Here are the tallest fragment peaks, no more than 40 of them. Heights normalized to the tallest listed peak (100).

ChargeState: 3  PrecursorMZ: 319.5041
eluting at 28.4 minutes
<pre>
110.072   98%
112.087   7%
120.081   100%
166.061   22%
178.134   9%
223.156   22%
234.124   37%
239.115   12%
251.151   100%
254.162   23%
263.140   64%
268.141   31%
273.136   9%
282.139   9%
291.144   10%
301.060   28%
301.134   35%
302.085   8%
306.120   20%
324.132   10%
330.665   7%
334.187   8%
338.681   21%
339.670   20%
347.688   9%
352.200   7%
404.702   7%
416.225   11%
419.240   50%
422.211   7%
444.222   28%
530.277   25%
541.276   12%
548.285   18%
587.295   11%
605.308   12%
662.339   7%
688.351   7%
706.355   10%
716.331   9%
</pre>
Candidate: LHTGERPF
P(correct): 0.70
Runners-up: IHTGERPF (0.25)
Observed mass: 955.490 Da
Interpreted peaks under the best match: 251.151 b2, 120.081 imm(F), 110.072 imm(H), 263.140 y2, 419.240 y3, 444.222 int(TGER), 530.277 y4-H2O, 254.162 int(RP), 223.156 a2, 338.681 b6-H2O(2+), 548.285 y4, 239.115 int(HT), 605.308 y5, 587.295 y5-H2O, 706.355 y6, 347.688 b6(2+), 334.187 b3-H2O, 112.087 imm(R-NH3), 422.211 y7(2+), 688.351 y6-H2O, 352.200 b3

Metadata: Sample species: Homo sapiens. Frag. method: HCD.